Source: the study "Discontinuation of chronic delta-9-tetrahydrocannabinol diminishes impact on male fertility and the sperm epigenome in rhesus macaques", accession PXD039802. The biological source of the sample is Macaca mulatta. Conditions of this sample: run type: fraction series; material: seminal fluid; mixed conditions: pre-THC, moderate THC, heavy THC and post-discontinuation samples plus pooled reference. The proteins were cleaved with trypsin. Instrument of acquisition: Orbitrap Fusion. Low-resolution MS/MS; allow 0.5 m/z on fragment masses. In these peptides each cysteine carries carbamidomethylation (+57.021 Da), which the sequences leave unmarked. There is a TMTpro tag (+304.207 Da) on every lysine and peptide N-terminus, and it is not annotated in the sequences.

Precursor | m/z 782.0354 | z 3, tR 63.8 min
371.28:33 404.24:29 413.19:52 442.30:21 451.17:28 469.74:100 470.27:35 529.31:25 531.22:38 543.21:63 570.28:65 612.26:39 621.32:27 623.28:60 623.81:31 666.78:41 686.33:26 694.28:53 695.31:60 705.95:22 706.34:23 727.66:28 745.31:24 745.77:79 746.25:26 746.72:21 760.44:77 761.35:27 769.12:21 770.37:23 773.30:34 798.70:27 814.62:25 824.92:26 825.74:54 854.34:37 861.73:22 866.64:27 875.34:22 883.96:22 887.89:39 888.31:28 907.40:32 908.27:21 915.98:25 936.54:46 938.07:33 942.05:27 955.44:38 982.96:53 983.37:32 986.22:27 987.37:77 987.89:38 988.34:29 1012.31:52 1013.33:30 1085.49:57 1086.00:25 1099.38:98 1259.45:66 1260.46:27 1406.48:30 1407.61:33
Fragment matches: y3 at 371.28, b5^2 at 413.19, b1 at 442.30, b6^2 at 469.74, y4 at 531.22, b7^2 at 543.21, b2 at 570.28, y10-H2O^2 at 621.32, b8^2 at 623.28, b9^2 at 666.78, b10-H2O^2 at 686.33, y5 at 694.28, b10^2 at 695.31, b11^2 at 745.77, y12^2 at 760.44, b12^2 at 825.74, y6 at 854.34, y15^2 at 887.89, b13^2 at 907.40, y7 at 955.44, b14^2 at 987.37, y8 at 1012.31, y8 13C at 1013.33, b16^2 or b7 at 1085.49, y9 at 1099.38, y10 at 1259.45, y10 13C at 1260.46, y11 at 1406.48, y11 13C at 1407.61
Possible peptides:
* HQPSALFCSGTCYCPVR 99%
Elemental formula: C94[13C]7H155N27[15N]2O29S3
Order not fixed by the main ion series: P3-A5, P15-R17